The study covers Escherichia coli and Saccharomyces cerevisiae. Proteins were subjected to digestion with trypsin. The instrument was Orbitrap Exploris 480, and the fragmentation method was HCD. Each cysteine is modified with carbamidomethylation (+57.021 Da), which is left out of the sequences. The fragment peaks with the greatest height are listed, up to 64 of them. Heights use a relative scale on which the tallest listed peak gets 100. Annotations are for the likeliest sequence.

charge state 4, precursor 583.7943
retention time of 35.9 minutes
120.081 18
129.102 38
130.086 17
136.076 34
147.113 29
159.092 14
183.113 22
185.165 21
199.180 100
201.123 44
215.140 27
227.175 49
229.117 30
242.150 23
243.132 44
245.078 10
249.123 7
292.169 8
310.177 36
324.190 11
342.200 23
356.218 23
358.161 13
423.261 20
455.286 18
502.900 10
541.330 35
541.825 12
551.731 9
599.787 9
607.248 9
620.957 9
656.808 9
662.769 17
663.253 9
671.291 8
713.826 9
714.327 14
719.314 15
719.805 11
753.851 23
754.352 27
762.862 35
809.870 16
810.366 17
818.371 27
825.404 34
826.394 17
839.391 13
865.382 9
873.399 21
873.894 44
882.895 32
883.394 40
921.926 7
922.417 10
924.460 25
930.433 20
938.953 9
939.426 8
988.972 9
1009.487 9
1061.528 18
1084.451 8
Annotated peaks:
147.113 y1 +K
310.177 y2 +Y
423.261 y3 +L
825.404 y7
924.460 y8 +V
1061.528 y9 +H
599.787 y10^2 +H
656.808 y11^2 +N
714.327 y12^2 +D
762.862 y13^2 +P
882.895 y15^2 +Q(-nh3)E
939.426 y16^2 +L
988.972 y17^2 +V
227.175 b2 +IL
356.218 b3 +E
455.286 b4 +V
129.102 y1-H2O
130.086 y1-NH3
753.851 y13-H2O^2
754.352 y13-NH3^2
818.371 y14-H2O^2
873.894 y15-H2O^2
930.433 y16-H2O^2
199.180 a2
201.123 int EV-CO
215.140 int LE-CO
229.117 int EV
243.132 int LE
245.078 int ED
324.190 int VLQ(-nh3)
342.200 int LEV
358.161 int EDL
136.076 imm Y
883.394 y15^2 13C
Assignment: ILEVLQ(-nh3)EPDNHHVSAEDLYK
Match probability: 70%
Neutral mass: 2331.148 Da